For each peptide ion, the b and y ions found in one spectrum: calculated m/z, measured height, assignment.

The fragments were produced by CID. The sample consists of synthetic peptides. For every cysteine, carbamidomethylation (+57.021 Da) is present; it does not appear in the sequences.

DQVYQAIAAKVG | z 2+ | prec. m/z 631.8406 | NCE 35
594.32  999 <b11 2+>
544.79  829 <b10 2+>
960.48  769 <b9>
818.40  400 <b7>
1088.57  330 <b10>
303.20  270 <y3>
445.28  270 <y5>
889.44  180 <b8>
920.52  170 <y9>
558.36  150 <y6>
343.16  120 <b3>
244.09  110 <b2>
705.32  110 <b6>
374.24  100 <y4>
1019.59  100 <y10>
757.46  90 <y8>
506.22  60 <b4>
510.30  30 <y10 2+>
574.33  30 <y11 2+>
460.76  10 <y9 2+>

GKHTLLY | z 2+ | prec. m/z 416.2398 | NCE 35
650.40  999 <b6>
182.08  919 <y1>
325.70  689 <b6 2+>
295.17  400 <y2>
537.31  310 <b5>
408.25  180 <y3>
387.73  130 <y6 2+>
646.36  100 <y5>
186.12  60 <b2>
424.23  60 <b4>
509.30  40 <y4>
269.16  30 <b5 2+>
323.18  30 <b3>

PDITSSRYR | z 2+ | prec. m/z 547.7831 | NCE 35
441.74  999 <y7 2+>
499.26  40 <y8 2+>
213.09  30 <b2>
175.12  20 <y1>
326.17  20 <b3>
338.18  20 <y2>
385.20  20 <y6 2+>
668.35  20 <y5>
757.38  20 <b7>
769.40  20 <y6>
920.45  20 <b8>
427.22  10 <b4>

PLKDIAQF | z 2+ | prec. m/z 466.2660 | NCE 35
383.73  999 <b7 2+>
721.39  519 <y6>
766.45  470 <b7>
638.39  400 <b6>
361.20  300 <y6 2+>
166.09  230 <y1>
567.35  210 <b5>
211.14  150 <b2>
294.14  140 <y2>
339.24  140 <b3>
454.27  130 <b4>
834.47  120 <y7>
365.18  110 <y3>
319.70  50 <b6 2+>
478.27  40 <y4>
593.29  30 <y5>
417.74  10 <y7 2+>

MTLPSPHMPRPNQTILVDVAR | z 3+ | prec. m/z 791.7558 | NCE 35
1014.59  999 <y9>
739.93  230 <y13 2+>
922.50  230 <y16 2+>
805.45  100 <y14 2+>
966.02  80 <y17 2+>
1071.09  60 <y19 2+>
873.98  50 <y15 2+>
345.22  40 <y3>
1121.61  40 <y20 2+>
895.42  30 <b8>
672.40  20 <y6>
764.38  20 <b7>
851.43  20 <b15 2+>
346.18  10 <b3>
785.49  10 <y7>
957.51  10 <b17 2+>

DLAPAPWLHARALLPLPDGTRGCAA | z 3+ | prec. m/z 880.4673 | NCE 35
1170.62  999 <y22 2+>
763.44  725 <b14 2+>
1086.58  536 <y20 2+>
1114.53  515 <y11>
904.39  399 <y9>
706.89  231 <b13 2+>
692.31  189 <y7>
557.77  179 <y11 2+>
868.50  158 <b16 2+>
614.83  147 <b11 2+>
614.31  126 <y12 2+>
452.70  116 <y9 2+>
1206.14  116 <y23 2+>
1227.61  116 <y12>
811.96  84 <b15 2+>
888.47  84 <y17 2+>
1122.10  84 <y21 2+>
650.35  74 <b12 2+>
974.54  74 <b18 2+>
1525.86  63 <b14>
945.01  53 <y18 2+>
1228.66  53 <b11>
635.29  42 <y6>
784.42  42 <y15 2+>
807.34  42 <y8>
1017.48  42 <y10>
751.38  32 <b7>
819.94  32 <y16 2+>
1038.05  32 <y19 2+>
300.16  21 <b3>
397.21  21 <b4>
468.25  21 <b5>
501.26  21 <b9 2+>
565.30  21 <b6>
706.37  21 <y14 2+>
864.46  21 <b8>
1001.52  21 <b9>
1412.78  21 <b13>
917.03  11 <b17 2+>
1072.56  11 <b10>

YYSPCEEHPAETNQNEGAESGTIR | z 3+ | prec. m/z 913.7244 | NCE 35
1207.02  999 <y22 2+>
1163.45  939 <b9>
790.41  509 <y8>
662.35  230 <y6>
837.39  210 <y16 2+>
1033.49  200 <y10>
533.30  150 <y5>
1034.96  150 <y19 2+>
414.17  120 <b3>
327.13  110 <b2>
975.38  110 <b16 2+>
1066.39  110 <b8>
733.38  100 <y7>
800.29  80 <b6>
853.84  80 <b14 2+>
446.27  70 <y4>
1103.93  70 <b19 2+>
1114.98  70 <y20 2+>
919.45  60 <y9>
905.92  50 <y17 2+>
1039.41  50 <b18 2+>
1161.55  50 <y11>
638.30  40 <y12 2+>
688.82  40 <y13 2+>
970.44  40 <y18 2+>
1003.89  40 <b17 2+>
1275.59  40 <y12>
1363.53  40 <b11>
789.81  30 <b13 2+>
1147.45  30 <b20 2+>
1234.48  30 <b10>
1288.55  30 <y23 2+>
517.25  20 <y10 2+>
581.28  20 <y11 2+>
617.75  20 <b10 2+>
671.25  20 <b5>
753.34  20 <y14 2+>
1464.57  20 <b12>
1505.68  20 <y14>
1578.62  20 <b13>
1673.77  20 <y16>
682.27  10 <b11 2+>
929.33  10 <b7>
1226.49  10 <b22 2+>
1376.64  10 <y13>

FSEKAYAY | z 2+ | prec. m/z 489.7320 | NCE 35
797.38  999 <b7>
182.08  470 <y1>
744.36  350 <y6>
726.35  290 <b6>
253.12  200 <y2>
235.11  160 <b2>
831.39  120 <y7>
615.31  90 <y5>
399.20  70 <b7 2+>
563.28  60 <b5>
416.18  40 <y3>
364.15  30 <b3>

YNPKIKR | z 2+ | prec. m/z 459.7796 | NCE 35
641.45  999 <y5>
321.23  649 <y5 2+>
278.11  340 <b2>
416.30  120 <y3>
175.12  100 <y1>
378.25  90 <y6 2+>
744.44  60 <b6>
303.21  50 <y2>
544.39  50 <y4>
616.35  50 <b5>
272.70  10 <y4 2+>

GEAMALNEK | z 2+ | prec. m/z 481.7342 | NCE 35
776.40  999 <y7>
574.32  969 <y5>
389.15  669 <b4>
390.20  549 <y3>
705.36  529 <y6>
503.28  490 <y4>
187.07  410 <b2>
258.11  360 <b3>
573.27  330 <b6>
460.19  290 <b5>
276.16  70 <y2>
687.31  60 <b7>
453.22  50 <y8 2+>
353.18  30 <y6 2+>
816.36  30 <b8>
147.11  10 <y1>

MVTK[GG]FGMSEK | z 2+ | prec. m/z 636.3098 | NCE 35
521.26  999 <y8 2+>
1041.50  490 <y8>
698.32  460 <y6>
551.25  320 <y5>
721.37  200 <b5>
570.79  180 <y9 2+>
940.46  160 <y7>
363.19  140 <y3>
574.30  130 <b4>
909.43  120 <b7>
231.12  90 <b2>
494.23  70 <y4>
1125.51  60 <b9>
332.16  40 <b3>
470.73  40 <y7 2+>
778.39  40 <b6>
361.19  30 <b5 2+>
276.16  20 <y2>
389.70  20 <b6 2+>
996.46  20 <b8>
1140.57  20 <y9>
455.22  10 <b7 2+>